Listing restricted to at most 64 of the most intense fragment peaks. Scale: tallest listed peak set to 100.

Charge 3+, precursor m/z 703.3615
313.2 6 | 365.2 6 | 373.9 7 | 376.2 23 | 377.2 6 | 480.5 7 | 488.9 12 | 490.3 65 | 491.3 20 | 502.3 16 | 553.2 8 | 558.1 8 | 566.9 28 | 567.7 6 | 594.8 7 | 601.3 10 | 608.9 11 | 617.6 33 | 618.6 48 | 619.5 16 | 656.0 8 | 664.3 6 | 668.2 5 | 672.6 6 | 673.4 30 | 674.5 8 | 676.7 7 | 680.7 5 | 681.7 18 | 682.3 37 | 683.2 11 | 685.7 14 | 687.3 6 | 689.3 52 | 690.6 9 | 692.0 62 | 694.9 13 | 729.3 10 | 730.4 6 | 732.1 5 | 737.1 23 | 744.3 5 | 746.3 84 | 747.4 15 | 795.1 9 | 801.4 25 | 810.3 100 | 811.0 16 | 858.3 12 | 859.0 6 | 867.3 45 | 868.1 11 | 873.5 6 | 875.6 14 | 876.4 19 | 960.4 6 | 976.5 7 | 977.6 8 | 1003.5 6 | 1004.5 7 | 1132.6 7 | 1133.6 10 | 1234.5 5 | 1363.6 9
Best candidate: K(tmt)QEEQMETEQQNK(tmt) 0.85 / (tmt)-KQEEQMETEQQNK(tmt) 0.10
The fragments leave the site open.
PTMs: a TMT 6/10/11-plex tag on K1 and a TMT 6/10/11-plex tag on K13
Theoretical neutral mass: 2107.0621 Da
Precursor mass error: +0.3 ppm
Intensity explained: 56%
Bonds covered: 8 of 12
Species: Homo sapiens
Annotated peaks (best match): b11(2+) = 810.3, y4 = 746.3, y2 = 490.3, y3 or y8(2+) = 618.6, b12(2+) = 867.3, b8(2+) = 617.6, b7(2+) = 566.9, y1 = 376.2, b10-18(2+) = 737.1, y2 M+1 = 491.3, y12(2+) = 876.4, b9(2+) = 681.7, b6(2+) = 502.3, y5 = 875.6, y6(2+) = 488.9, y4-17 = 729.3, y3-17 = 601.3, y7(2+) = 553.2, b7-18(2+) or b7-17(2+) = 558.1, b7 = 1132.6, y6 = 976.5, y4(2+) = 373.9, y1 M+1 = 377.2, b6 = 1003.5, y4-17 M+1 = 730.4, b4 = 744.3

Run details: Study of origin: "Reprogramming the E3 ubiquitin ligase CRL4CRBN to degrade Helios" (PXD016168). The sample comes from Homo sapiens. Conditions of this sample: run type: fraction series; strain: Jurkat; material: cells; health: T-cell acute lymphoblastic leukemia cell line; time: 4 hours; tmt channels: vehicle (DMSO) x3, ALV1 1 µM, ALV2 1 µM; fraction: 3. Digestion enzyme: trypsin. The fragmentation method was CID, and the measurements were made on Orbitrap Fusion Lumos. Fragment m/z values are accurate only to about 0.5.